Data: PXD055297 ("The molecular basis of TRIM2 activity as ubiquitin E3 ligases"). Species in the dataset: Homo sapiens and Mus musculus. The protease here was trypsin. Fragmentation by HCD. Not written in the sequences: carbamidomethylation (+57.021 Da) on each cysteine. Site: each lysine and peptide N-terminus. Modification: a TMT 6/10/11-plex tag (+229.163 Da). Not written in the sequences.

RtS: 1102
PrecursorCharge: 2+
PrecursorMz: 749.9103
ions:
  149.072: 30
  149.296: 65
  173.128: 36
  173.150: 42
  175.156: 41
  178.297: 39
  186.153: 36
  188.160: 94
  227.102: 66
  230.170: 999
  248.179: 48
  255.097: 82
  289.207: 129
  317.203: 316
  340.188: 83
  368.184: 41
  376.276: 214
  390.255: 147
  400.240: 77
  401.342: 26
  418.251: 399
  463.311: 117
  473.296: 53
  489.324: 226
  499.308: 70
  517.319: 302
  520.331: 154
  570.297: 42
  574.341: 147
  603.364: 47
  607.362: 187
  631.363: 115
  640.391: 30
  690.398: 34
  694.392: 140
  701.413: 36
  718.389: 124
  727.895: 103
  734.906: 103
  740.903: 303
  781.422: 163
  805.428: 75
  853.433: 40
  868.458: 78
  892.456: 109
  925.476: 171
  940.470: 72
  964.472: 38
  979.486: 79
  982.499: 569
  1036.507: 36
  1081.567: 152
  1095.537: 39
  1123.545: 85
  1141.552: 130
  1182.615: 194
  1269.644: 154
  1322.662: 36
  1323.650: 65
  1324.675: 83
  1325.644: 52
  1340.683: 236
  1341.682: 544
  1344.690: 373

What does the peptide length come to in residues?
Its length is 12 residues.

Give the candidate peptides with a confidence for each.
1. STVGGSSSSGSK: confident

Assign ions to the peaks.
230.17 (cleaved tag); 289.21 (a1); 317.20 (b1); 376.28 (y1); 390.26 (a2); 400.24 (b2-H2O); 418.25 (b2); 463.31 (y2); 489.32 (a3); 499.31 (b3-H2O); 517.32 (b3); 520.33 (y3); 574.34 (b4); 603.36 (a5); 607.36 (y4); 631.36 (b5); 690.40 (a6); 694.39 (y5); 718.39 (b6); 740.90 (precursor-H2O++); 781.42 (y6); 805.43 (b7); 868.46 (y7); 892.46 (b8); 925.48 (y8); 979.49 (b9); 982.50 (y9); 1036.51 (b10); 1081.57 (y10); 1123.55 (b11); 1182.62 (y11)